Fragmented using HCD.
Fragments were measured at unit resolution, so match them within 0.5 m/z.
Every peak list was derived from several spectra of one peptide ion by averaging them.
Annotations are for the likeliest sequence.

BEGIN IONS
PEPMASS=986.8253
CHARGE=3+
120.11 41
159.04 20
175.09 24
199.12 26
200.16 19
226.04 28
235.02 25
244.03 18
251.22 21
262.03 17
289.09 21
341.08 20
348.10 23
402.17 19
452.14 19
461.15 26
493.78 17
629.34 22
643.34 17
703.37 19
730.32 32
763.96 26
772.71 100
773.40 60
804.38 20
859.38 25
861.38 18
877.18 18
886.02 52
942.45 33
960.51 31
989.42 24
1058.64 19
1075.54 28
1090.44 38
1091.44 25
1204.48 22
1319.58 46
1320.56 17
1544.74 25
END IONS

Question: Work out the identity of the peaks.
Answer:
- 175.09: y1
- 235.02: b2
- 289.09: y2
- 348.10: b3
- 402.17: y3
- 461.15: b4
- 643.34: y5
- 703.37: b6
- 763.96: y13-18(2+)
- 772.71: y13(2+)
- 804.38: b7
- 859.38: y7
- 886.02: y15(2+)
- 942.45: y16(2+) or b17(2+)
- 960.51: y8
- 1075.54: y9 or b10
- 1204.48: y10
- 1319.58: y11
- 1320.56: y11+i
- 1544.74: y13

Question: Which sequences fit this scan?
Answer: SM[Oxidation]IILETLSAIPEPQDEDTSEQLLNR
How sure: 99%

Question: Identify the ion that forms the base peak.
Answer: What appears at m/z 772.71 is y13(2+), namely the last 13 residues (PQDEDTSEQLLNR), charge 2+.